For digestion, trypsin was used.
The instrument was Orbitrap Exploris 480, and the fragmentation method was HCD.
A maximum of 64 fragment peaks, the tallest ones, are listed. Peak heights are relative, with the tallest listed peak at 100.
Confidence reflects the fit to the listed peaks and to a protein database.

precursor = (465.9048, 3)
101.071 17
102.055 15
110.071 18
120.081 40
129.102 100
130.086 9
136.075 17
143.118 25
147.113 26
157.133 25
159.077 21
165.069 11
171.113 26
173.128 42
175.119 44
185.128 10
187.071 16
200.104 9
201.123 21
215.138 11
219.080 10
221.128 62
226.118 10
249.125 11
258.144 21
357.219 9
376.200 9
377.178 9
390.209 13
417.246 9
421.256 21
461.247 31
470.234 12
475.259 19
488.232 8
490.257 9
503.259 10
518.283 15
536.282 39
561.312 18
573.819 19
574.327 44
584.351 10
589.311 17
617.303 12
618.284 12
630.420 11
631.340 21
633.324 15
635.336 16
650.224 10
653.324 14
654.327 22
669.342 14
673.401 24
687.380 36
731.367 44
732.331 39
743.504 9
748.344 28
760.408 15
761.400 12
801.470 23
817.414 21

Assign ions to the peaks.
102.055 -> E immonium; 120.081 -> F immonium; 175.119 -> y1; 390.209 -> y6++; 421.256 -> y3; 470.234 -> b4; 488.232 -> b8++; 536.282 -> y4; 589.311 -> a5; 617.303 -> b5; 732.331 -> b6; 761.400 -> y6-H2O

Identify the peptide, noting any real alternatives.
RPESFDKDFVR
Estimated probability: 99%

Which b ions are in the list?
b4, b5, b6 and b8.